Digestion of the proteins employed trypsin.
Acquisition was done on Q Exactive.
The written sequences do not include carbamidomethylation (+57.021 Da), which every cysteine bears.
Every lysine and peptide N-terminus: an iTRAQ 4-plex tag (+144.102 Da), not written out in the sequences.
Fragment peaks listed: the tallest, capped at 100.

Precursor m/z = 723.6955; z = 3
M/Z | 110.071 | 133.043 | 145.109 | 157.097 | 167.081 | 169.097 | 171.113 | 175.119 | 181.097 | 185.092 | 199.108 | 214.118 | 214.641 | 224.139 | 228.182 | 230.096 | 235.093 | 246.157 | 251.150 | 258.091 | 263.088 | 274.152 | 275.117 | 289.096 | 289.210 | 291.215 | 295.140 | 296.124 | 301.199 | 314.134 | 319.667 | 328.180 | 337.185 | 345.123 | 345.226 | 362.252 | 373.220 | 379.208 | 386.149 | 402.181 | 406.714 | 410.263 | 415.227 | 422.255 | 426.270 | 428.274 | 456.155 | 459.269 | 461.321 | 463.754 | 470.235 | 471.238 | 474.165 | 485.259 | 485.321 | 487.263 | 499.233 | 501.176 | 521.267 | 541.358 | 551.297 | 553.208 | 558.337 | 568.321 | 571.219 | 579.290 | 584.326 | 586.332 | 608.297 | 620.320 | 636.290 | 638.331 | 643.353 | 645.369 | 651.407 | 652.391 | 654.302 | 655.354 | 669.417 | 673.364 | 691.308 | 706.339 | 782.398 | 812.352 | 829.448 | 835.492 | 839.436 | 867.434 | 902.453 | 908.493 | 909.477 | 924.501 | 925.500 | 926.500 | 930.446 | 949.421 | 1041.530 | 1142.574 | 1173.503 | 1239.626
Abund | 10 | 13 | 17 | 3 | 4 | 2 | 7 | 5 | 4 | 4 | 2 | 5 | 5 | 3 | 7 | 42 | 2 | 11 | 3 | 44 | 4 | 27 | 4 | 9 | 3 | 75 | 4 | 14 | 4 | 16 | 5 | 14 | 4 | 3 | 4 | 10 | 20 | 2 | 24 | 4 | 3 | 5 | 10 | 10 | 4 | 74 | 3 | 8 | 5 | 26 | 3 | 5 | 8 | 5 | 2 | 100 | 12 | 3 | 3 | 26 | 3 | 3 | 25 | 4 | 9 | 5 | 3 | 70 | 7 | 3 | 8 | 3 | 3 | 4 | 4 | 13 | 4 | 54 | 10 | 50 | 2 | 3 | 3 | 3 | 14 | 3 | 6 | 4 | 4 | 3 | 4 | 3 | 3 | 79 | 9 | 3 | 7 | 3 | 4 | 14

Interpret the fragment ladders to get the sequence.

The precursor at m/z 723.6955 with charge 3+ has a neutral mass of 2168.065 Da.

From a start of water plus a proton (19.018), the y ions read from the C-terminal end:
y1 291.215: +272.197 = K(+144.10)
y2 428.274: +137.059 = H
y3 541.358: +113.084 = L/I
y4 669.417: +128.059 = Q
y5 829.448: +160.031 = C(+57.02)
y6 926.500: +97.052 = P
y7 1041.530: +115.030 = D
y8 1142.574: +101.044 = T
y9 1239.626: +97.052 = P
Mass difference, last y ion to MH+: 929.45 = a gap, left open

b series, read from the N-terminus, starting from a proton (1.007):
b1 274.152: +273.145 = E with the terminal +144.10
b2 373.220: +99.068 = V
b3 487.263: +114.043 = N
b4 586.332: +99.069 = V
b5 673.364: +87.032 = S
b7 930.446: +257.082 = a gap that could be C(+57.02) + P, or E + Q

Combined: EVNVS[257.082]PTDPCQLHK. These steps give only the mass of each gap. Leu and Ile weigh the same, so both are written L.

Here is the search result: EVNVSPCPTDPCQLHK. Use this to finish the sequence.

PC[Carbamidomethyl] weighs 257.083, for the gap of 257.082.
Total: 2168.060 Da calculated, 2168.065 Da from the precursor.

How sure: confident, 99%
Ion assignments:
291.22	y1
428.27	y2
214.64	y2++
541.36	y3
669.42	y4
829.45	y5
415.23	y5++
926.50	y6
463.75	y6++
1041.53	y7
521.27	y7++
1142.57	y8
1239.63	y9
620.32	y9++
274.15	b1
373.22	b2
487.26	b3
586.33	b4
673.36	b5
930.45	b7
410.26	y2-H2O
651.41	y4-H2O
652.39	y4-NH3
406.71	y5-NH3++
909.48	y6-NH3
470.24	b3-NH3
568.32	b4-H2O
655.35	b5-H2O
246.16	a1
345.23	a2
459.27	a3
558.34	a4
645.37	a5
902.45	a7
157.10	internal-SP-CO
167.08	internal-SP-H2O
171.11	internal-PT-CO
181.10	internal-PT-H2O
185.09	internal-SP
199.11	internal-PT
214.12	internal-VN
230.10	internal-PC-CO
251.15	internal-LH
258.09	internal-PC
289.10	internal-CQ
296.12	internal-PTD-H2O
314.13	internal-PTD
345.12	internal-SPC
379.21	internal-QLH
386.15	internal-PCQ
402.18	internal-CQL
474.17	internal-CPTD
499.23	internal-PCQL
501.18	internal-DPCQ
571.22	internal-PCPTD
636.29	internal-PCQLH
110.07	Imm-H
133.04	Imm-C(cam)
145.11	whole tag